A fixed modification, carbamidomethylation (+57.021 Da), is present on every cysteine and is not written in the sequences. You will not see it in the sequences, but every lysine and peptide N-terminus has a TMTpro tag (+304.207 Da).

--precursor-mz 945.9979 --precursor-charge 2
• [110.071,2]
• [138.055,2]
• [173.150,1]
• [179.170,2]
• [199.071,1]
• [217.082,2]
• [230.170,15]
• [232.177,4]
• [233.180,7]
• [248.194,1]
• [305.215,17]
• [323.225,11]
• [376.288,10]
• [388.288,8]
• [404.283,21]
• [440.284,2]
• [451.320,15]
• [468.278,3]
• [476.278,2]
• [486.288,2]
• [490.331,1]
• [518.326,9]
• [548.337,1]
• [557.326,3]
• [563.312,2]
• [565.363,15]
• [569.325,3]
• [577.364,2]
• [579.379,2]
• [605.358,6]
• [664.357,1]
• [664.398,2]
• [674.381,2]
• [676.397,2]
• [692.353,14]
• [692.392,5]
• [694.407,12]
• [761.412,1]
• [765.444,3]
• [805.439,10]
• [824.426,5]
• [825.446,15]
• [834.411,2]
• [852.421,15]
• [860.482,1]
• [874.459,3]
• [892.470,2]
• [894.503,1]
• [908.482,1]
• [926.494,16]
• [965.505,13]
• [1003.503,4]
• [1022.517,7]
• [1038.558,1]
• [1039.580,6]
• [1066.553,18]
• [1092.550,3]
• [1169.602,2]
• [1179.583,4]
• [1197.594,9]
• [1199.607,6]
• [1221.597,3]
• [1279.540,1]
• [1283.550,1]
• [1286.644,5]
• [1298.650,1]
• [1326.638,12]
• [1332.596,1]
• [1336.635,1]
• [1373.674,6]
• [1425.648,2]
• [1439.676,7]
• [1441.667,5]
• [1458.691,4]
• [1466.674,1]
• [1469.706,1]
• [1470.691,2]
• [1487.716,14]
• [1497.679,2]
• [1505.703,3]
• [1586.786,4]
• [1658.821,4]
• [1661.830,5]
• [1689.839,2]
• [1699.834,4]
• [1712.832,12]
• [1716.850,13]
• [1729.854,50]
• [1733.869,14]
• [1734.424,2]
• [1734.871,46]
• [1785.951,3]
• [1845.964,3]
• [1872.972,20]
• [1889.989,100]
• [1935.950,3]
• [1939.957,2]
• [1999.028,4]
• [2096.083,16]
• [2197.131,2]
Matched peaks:
* 451.320 = y1
* 565.363 = y2
* 694.407 = y3
* 825.446 = y4
* 926.494 = y5
* 1039.580 = y6
* 1199.607 = y7
* 1286.644 = y8
* 1373.674 = y9
* 1487.716 = y10
* 404.283 = b1
* 518.326 = b2
* 605.358 = b3
* 692.392 = b4
* 852.421 = b5
* 965.505 = b6
* 1066.553 = b7
* 1197.594 = b8
* 1326.638 = b9
* 548.337 = y2-NH3
* 676.397 = y3-H2O
* 908.482 = y5-H2O
* 1469.706 = y10-H2O
* 1470.691 = y10-NH3
* 674.381 = b4-H2O
* 834.411 = b5-H2O
* 1179.583 = b8-H2O
* 376.288 = a1
* 490.331 = a2
* 577.364 = a3
* 664.398 = a4
* 824.426 = a5
* 1038.558 = a7
* 1169.602 = a8
* 1298.650 = a9
* 305.215 = whole tag
Interpretation: VNSSCLTMENK
Estimated confidence: 99%
Formula: C66[13C]14H137N17[15N]4O26S2 | Monoisotopic mass: 1889.9836 Da | Precursor error: -1.3 ppm | Share of listed intensity explained: 37% | Backbone bonds with an ion: 10 of 10 | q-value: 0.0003 | From protein: Microtubule-actin cross-linking factor 1 (Macf1, D3ZHV2) | Neutral mass: 1889.981 Da
Probable second peptide in the scan: GNSELSEAENMDTPPDDESKEGAGEQK, charge 4, m/z 944.96; its peaks: b2 476.278, b3 563.312, y2 579.379, b4 692.353, y4 765.444, b5 805.439, b6 892.470, b8 1092.550, b9 1221.597, b11 1466.674, y11 1785.951

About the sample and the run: Origin (species): Rattus norvegicus. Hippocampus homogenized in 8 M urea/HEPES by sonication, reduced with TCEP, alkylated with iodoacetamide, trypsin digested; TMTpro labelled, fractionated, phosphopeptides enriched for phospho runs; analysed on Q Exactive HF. The sample: material: hippocampus; time: young adult (8 weeks old at start); tmt mix: ethanol gavage and water gavage rats; fraction: 4. Enzyme used for proteolysis: trypsin. Data acquired on Q Exactive HF.